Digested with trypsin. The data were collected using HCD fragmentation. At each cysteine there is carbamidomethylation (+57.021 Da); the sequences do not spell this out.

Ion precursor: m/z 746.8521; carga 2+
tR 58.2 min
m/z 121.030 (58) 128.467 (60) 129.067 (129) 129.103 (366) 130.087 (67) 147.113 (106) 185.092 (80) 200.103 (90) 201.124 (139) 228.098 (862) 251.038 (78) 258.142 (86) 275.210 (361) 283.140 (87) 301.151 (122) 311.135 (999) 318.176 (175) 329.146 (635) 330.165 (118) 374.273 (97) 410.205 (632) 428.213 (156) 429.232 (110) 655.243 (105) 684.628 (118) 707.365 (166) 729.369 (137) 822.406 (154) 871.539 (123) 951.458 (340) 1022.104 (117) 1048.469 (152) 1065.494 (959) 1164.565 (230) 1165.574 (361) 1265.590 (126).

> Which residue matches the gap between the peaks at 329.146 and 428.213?
A difference of 99.067 is observed; it matches valine (V), residue mass 99.068.

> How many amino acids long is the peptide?
Its length is 13 residues.

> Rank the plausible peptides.
(+42.01)-GQTVNEDSMDVKK
Match probability: 99%
Runners-up: nothing close

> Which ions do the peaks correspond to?
129.103 [y1-H2O] | 130.087 [y1-NH3] | 147.113 [y1] | 200.103 [a2] | 201.124 [internal-TV] | 228.098 [b2] | 275.210 [y2] | 301.151 [a3] | 311.135 [b3-H2O] | 329.146 [b3] | 374.273 [y3] | 410.205 [b4-H2O] | 428.213 [b4] | 707.365 [y6] | 822.406 [y7] | 951.458 [y8] | 1048.469 [y9-NH3] | 1065.494 [y9] | 1164.565 [y10] | 1265.590 [y11]

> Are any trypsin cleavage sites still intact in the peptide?
Yes: after K12 (1 in all).